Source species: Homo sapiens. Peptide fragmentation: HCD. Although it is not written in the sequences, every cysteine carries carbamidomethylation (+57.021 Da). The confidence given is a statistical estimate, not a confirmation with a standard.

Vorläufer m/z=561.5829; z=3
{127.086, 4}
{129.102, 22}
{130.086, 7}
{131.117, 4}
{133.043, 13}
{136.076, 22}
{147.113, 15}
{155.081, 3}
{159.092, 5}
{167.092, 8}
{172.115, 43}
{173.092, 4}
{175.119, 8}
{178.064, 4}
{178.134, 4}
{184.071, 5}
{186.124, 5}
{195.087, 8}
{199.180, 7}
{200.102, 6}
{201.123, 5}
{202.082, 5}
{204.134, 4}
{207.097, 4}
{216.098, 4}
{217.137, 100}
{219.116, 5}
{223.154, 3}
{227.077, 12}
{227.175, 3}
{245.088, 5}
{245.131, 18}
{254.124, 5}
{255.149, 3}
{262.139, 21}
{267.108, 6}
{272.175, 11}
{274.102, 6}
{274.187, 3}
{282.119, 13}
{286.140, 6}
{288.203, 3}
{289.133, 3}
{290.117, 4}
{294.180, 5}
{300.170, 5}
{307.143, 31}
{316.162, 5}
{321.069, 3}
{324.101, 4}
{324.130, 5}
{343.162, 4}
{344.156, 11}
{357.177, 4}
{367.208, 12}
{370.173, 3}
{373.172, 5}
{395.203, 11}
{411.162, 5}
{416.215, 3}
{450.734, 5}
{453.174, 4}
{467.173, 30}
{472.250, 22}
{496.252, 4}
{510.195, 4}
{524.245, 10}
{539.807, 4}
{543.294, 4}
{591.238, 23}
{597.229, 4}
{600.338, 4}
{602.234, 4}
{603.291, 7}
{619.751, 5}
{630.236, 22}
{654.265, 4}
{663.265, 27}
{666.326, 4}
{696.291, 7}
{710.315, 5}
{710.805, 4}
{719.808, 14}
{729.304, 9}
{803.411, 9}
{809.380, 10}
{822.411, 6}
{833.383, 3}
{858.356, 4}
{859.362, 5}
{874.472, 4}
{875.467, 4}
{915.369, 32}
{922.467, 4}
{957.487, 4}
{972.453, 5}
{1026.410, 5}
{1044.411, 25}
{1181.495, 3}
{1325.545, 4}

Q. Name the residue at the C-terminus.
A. Residue: lysine (K).

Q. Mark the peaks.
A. y1 +K 147.11; y2 +C 307.14; y3 +C 467.17; y4 +Y 630.24; y5 +V 729.30; y6 +E 858.36; y7 +G 915.37; y8 +E 1044.41; y9 2+ +H 591.24; y10 2+ +G 619.75; y11 2+ +S 663.27; y12 2+ +L 719.81; b2 +ML 245.13; y1-H2O 129.10; y1-NH3 130.09; y2-H2O 289.13; y2-NH3 290.12; y8-H2O 1026.41; y11-H2O 2+ 654.27; y12-H2O 2+ 710.81; a2 217.14; int GH-CO 167.09; int GH 195.09; int LL-CO 199.18; int LS 201.12; int LL 227.18; int HE 267.11; int SGH 282.12; int GEV 286.14; int CC 321.07; int YC 324.10; int GHE 324.13; int LSGH 395.20; int SGHE 411.16; int HEGE 453.17; Imm-C(cam) 133.04; Imm-Y 136.08

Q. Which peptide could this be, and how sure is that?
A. MLLSGHEGEVYCCK (prob. 99%)

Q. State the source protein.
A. U5 small nuclear ribonucleoprotein 40 kDa protein (SNRNP40, Q96DI7), residues 60 to 73.

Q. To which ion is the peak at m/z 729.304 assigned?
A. At m/z 729.304: y5, corresponding to the last 5 residues (VYCCK), charge 1+.